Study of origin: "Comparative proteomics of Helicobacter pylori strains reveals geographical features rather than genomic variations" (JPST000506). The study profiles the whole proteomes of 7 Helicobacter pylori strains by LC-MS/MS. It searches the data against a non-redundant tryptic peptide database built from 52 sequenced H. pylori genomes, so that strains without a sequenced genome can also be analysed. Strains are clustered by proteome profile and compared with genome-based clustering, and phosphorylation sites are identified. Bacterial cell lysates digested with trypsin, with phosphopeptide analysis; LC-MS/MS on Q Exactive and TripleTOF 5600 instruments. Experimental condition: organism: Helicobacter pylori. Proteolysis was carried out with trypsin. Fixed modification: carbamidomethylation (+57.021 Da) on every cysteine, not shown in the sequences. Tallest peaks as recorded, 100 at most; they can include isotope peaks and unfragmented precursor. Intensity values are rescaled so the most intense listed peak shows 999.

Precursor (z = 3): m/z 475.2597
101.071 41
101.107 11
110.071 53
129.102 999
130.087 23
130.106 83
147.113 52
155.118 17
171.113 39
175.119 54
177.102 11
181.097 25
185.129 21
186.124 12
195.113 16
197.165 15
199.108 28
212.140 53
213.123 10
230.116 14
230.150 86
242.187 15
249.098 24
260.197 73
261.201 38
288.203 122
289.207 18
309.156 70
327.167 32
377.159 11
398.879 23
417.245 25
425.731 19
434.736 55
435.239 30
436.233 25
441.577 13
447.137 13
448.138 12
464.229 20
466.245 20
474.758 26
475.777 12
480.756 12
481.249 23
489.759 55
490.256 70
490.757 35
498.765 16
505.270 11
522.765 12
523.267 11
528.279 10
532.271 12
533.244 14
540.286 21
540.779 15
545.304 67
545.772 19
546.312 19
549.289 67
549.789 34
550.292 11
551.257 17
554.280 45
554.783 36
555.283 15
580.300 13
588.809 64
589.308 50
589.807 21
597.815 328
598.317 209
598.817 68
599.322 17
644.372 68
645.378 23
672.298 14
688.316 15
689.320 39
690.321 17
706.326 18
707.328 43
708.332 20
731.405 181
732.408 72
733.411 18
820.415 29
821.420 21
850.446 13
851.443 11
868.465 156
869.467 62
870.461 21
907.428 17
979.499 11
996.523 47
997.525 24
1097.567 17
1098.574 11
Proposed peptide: TKPTQHSVQELR - 98%
Share of listed intensity explained: 58%; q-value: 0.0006; Protein: CTP synthase (pyrG, O25116)
Annotation: {"597.815": "y10 2+", "598.317": "y10 2+ iso1", "731.405": "y6", "868.465": "y7", "288.203": "y2", "230.150": "b2", "732.408": "y6 iso1", "309.156": "int PTQ-H2O", "490.256": "y8-NH3 2+", "598.817": "y10 2+ iso2", "644.372": "y5", "545.304": "y4", "549.289": "y9 2+", "588.809": "y10-H2O 2+", "869.467": "y7 iso1", "434.736": "y7 2+", "489.759": "y8-H2O 2+", "175.119": "y1", "212.140": "b2-H2O", "110.071": "immonium H", "589.308": "y10-H2O 2+ iso1", "996.523": "y8", "101.071": "immonium Q", "171.113": "int PT-CO", "490.757": "y8-NH3 2+ iso1", "549.789": "y9 2+ iso1", "327.167": "int PTQ", "435.239": "y7 2+ iso1", "199.108": "int PT", "417.245": "y3", "181.097": "int PT-H2O", "997.525": "y8 iso1", "398.879": "y10 3+", "645.378": "y5 iso1", "589.807": "y10-H2O 2+ iso2", "540.286": "y9-H2O 2+", "464.229": "int PTQH", "425.731": "y7-H2O 2+", "546.312": "y4 iso1", "289.207": "y2 iso1", "733.411": "y6 iso2", "599.322": "y10 2+ iso3", "1097.567": "y9", "551.257": "int PTQHS", "498.765": "y8 2+", "540.779": "y9-NH3 2+", "230.116": "int TQ", "850.446": "y7-H2O", "441.577": "y11 3+", "1098.574": "y9 iso1", "979.499": "y8-NH3", "851.443": "y7-H2O iso1", "101.107": "immonium K", "550.292": "y9 2+ iso2", "213.123": "b2-NH3", "528.279": "y4-NH3"}